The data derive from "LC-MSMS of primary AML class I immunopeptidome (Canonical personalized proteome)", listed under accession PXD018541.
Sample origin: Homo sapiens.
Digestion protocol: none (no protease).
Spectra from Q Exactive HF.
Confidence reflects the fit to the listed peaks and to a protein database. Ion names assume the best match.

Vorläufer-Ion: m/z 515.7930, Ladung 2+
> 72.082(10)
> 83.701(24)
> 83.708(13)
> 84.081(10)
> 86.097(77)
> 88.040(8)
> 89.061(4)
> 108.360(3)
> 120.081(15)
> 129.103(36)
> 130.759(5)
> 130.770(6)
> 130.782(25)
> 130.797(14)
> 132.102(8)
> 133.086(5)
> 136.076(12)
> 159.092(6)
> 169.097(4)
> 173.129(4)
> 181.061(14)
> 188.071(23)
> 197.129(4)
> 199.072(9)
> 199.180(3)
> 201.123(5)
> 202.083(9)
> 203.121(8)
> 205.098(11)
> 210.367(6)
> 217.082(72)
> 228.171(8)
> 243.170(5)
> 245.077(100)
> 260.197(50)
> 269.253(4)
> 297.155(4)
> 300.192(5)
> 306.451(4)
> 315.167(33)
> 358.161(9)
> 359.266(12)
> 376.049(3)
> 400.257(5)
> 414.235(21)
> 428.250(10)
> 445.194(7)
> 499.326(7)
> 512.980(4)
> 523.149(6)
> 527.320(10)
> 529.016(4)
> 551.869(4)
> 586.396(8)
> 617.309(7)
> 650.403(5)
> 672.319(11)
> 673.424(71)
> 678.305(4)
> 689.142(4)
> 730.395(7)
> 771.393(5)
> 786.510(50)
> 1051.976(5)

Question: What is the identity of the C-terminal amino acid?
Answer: L/I (leucine or isoleucine).

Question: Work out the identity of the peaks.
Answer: 72.08 (immonium V); 84.08 (immonium K-NH3); 86.10 (immonium L/I); 88.04 (a1); 132.10 (y1); 173.13 (int(IS-CO)); 201.12 (int(IS)); 202.08 (int(SN)); 217.08 (a2); 228.17 (int(VK)); 243.17 (y2-NH3); 245.08 (b2); 260.20 (y2); 297.16 (int(ISN-H2O)); 315.17 (int(ISN)); 358.16 (b3); 359.27 (y3); 414.24 (int(SNLV)); 428.25 (int(ISNL)); 445.19 (b4); 586.40 (y5); 672.32 (b6); 673.42 (y6); 771.39 (b7); 786.51 (y7)

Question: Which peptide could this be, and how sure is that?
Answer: DEISNLVKL (99%)

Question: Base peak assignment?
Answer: You are looking at b2 at m/z 245.077, which corresponds to the first 2 residues (DE), charge 1+.

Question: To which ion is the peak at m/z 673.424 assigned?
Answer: At m/z 673.424 the ion is y6, which denotes the last 6 residues (SNLVKL), charge 1+.